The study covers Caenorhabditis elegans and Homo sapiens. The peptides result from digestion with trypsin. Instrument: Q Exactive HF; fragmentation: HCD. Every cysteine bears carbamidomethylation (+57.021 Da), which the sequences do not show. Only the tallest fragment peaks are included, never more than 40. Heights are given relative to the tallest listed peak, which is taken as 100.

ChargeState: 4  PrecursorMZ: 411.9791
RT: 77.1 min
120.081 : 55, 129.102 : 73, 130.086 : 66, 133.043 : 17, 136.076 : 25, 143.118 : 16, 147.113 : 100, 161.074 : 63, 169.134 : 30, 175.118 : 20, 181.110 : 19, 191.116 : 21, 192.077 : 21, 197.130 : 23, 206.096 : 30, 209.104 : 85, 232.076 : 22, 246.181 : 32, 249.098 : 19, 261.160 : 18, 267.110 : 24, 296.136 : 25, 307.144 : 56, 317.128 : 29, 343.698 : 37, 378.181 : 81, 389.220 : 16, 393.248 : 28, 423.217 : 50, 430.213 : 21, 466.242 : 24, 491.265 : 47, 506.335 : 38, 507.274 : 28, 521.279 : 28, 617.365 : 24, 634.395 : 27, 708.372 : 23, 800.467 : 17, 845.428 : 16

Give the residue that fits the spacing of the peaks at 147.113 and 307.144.
The step is 160.031; cysteine (C) with carbamidomethylation has residue mass 160.031 and matches it.

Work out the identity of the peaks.
| m/z | ion |
|---|---|
| 147.113 | y1 +K |
| 307.144 | y2 +C |
| 378.181 | y3 +A |
| 491.265 | y4 +L |
| 800.467 | y7 +PVI |
| 209.104 | b2 +AH |
| 296.136 | b3 +S |
| 466.242 | b5 +LG |
| 708.372 | b7 +IE |
| 845.428 | b8 +H |
| 423.217 | b8++ |
| 521.279 | b10++ +PV |
| 129.102 | y1-H2O |
| 130.086 | y1-NH3 |
| 343.698 | y6-NH3++ |
| 181.110 | a2 |
| 169.134 | internal-PV-CO |
| 197.130 | internal-PV |
| 232.076 | internal-AC |
| 249.098 | internal-EH-H2O |
| 267.110 | internal-EH |
| 133.043 | C(cam) immonium |

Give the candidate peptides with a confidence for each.
AHSLGIEHPVILACK
Certainty: 0.99

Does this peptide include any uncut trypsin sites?
Count: 0.

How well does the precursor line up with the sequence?
The error is +3.4 ppm relative to the theoretical m/z of 411.9777.